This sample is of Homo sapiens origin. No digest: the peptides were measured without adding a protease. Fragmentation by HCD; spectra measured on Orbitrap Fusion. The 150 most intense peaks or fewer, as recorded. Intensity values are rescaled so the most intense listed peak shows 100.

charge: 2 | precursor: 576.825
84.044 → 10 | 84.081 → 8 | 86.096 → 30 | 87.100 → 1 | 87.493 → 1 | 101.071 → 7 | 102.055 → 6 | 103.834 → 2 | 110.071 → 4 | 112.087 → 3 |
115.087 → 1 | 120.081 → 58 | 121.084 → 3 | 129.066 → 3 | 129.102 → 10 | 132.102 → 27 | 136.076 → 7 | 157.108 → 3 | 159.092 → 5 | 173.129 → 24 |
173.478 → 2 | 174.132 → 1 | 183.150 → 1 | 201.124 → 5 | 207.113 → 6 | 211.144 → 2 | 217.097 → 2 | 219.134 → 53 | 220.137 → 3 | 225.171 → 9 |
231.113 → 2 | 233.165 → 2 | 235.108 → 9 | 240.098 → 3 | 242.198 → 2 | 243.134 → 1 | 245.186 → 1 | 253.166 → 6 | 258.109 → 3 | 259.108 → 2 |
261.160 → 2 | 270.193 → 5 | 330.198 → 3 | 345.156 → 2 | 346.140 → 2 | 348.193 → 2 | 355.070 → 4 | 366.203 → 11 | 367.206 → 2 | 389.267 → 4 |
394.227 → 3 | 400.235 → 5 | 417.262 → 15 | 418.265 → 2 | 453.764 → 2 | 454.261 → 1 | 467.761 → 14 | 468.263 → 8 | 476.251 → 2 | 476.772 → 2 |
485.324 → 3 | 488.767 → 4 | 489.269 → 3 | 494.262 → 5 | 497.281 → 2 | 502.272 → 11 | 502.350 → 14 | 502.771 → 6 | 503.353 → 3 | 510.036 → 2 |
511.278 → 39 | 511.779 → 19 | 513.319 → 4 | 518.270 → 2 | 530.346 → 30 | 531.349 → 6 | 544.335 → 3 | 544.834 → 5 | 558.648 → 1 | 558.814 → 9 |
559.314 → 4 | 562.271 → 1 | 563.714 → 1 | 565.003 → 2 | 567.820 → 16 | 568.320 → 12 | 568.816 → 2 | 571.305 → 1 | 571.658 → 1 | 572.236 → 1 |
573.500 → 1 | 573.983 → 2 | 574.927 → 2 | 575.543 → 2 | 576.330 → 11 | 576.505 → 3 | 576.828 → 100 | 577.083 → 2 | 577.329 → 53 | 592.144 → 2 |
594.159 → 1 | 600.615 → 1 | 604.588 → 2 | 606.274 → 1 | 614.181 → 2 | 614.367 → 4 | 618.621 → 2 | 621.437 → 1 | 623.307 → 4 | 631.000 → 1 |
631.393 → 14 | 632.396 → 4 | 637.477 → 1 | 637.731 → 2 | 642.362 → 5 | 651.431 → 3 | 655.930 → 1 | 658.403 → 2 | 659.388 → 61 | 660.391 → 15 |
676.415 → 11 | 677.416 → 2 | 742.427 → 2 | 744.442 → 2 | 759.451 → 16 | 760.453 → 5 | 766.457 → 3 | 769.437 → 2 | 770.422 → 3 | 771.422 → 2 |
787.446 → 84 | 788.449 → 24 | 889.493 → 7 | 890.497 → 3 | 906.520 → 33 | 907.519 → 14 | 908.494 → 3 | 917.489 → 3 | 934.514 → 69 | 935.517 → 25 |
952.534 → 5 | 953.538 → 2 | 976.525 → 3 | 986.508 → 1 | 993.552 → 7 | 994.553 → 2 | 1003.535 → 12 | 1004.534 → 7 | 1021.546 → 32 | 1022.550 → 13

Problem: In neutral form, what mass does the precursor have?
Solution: The expression (m/z − 1.00728) × 2 evaluates to 1151.635 Da.

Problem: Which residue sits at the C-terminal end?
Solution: L/I (leucine or isoleucine).

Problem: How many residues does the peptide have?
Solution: Residues: 9.

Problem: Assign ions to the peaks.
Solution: immonium E-H2O (84.044) | immonium L/I (86.096) | immonium L/I iso1 (87.100) | immonium Q (101.071) | immonium E (102.055) | immonium R-NH3 (112.087) | immonium F (120.081) | immonium F iso1 (121.084) | y1 (132.102) | y2-H2O (201.124) | FS-CO internal (207.113) | FS-H2O internal (217.097) | y2 (219.134) | y2 iso1 (220.137) | LF-CO internal (233.165) | FS internal (235.108) | EQ-H2O internal (240.098) | a2 (242.198) | LE internal (243.134) | b2-NH3 (253.166) | EQ internal (258.109) | LF internal (261.160) | b2 (270.193) | b5(2+) (330.198) | y3-H2O (348.193) | y3 (366.203) | y3 iso1 (367.206) | a3 (389.267) | b6(2+) (394.227) | b3-NH3 (400.235) | b3 (417.262) | b3 iso1 (418.265) | b7(2+) (467.761) | b7(2+) iso1 (468.263) | y4-H2O (476.251) | y4 (494.262) | b8-H2O(2+) (502.272) | a4 (502.350) | b8-H2O(2+) iso1 (502.771) | a4 iso1 (503.353) | b8(2+) (511.278) | b8(2+) iso1 (511.779) | b4-NH3 (513.319) | b4 (530.346) | b4 iso1 (531.349) | precursor-H2O(2+) (567.820) | precursor-H2O(2+) iso1 (568.320) | precursor(2+) (576.828) | precursor(2+) iso1 (577.329) | y5-NH3 (606.274) | y5 (623.307) | a5 (631.393) | a5 iso1 (632.396) | b5-NH3 (642.362) | b5 (659.388) | b5 iso1 (660.391) | a6 (759.451) | a6 iso1 (760.453) | b6-H2O (769.437) | b6-NH3 (770.422) | b6-NH3 iso1 (771.422) | b6 (787.446) | b6 iso1 (788.449) | a7 (906.520) | a7 iso1 (907.519) | b7-NH3 (917.489) | b7 (934.514) | b7 iso1 (935.517) | a8 (993.552) | a8 iso1 (994.553) | b8-H2O (1003.535) | b8-H2O iso1 (1004.534) | b8 (1021.546) | b8 iso1 (1022.550)

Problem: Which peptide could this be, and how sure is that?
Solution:
- RLFLEQFSI, 99%

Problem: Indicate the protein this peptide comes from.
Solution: Probable ATP-dependent RNA helicase DDX56 (DDX56, Q9NY93), residues 275 to 283.

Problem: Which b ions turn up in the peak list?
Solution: b2, b3, b4, b5, b6, b7 and b8.